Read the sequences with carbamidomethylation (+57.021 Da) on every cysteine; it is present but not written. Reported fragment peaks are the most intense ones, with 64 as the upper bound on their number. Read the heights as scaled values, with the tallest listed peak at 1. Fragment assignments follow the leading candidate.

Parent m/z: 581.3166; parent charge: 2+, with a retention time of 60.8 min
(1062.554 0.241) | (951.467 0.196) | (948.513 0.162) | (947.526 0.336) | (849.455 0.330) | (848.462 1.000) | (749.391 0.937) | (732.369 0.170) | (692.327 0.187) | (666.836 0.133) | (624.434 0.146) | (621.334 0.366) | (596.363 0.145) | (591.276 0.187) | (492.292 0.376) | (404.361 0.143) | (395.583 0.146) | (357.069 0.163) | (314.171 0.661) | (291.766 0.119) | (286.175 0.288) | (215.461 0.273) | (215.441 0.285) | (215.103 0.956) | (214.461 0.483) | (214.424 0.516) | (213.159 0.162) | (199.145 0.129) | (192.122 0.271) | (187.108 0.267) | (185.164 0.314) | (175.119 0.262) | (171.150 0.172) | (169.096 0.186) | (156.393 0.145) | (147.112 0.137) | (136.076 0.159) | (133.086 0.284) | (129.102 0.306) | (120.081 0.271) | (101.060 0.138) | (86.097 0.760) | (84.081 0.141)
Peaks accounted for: 86.097 is immonium L/I, 120.081 is immonium F, 171.150 is internal-VV-CO, 175.119 is y1, 187.108 is a2, 199.145 is internal-VV, 215.103 is b2, 286.175 is a3, 314.171 is b3, 492.292 is y4, 621.334 is y5, 732.369 is y6-NH3, 749.391 is y6, 848.462 is y7, 947.526 is y8, 1062.554 is y9
Hits:
#1 VDVVQEGLFR (confidence 99%)
Formula: C52H84N14O16; Monoisotopic mass: 1160.6190 Da; Error: -0.3 ppm; Explained intensity: 55%; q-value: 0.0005; Organism: Saccharomyces cerevisiae; Observed mass: 1160.619 Da; Residues the ladder does not order: G7-F9

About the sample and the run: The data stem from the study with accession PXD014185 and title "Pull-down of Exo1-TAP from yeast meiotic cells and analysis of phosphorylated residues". The sample analysed here came from Saccharomyces cerevisiae. Experimental condition: strain: VBD2070; material: meiotic cells; genotype: ndt80 deletion, Exo1-TAP, inducible CDC5; treatment: CDC5 induction; time: 8 h 15 min in meiosis (1 h 15 min after CDC5 induction); medium: sporulation medium; extract: Exo1-TAP pull-down, excised gel band. Digest: trypsin. The instrument in this experiment was Q Exactive HF-X; ions were fragmented by HCD.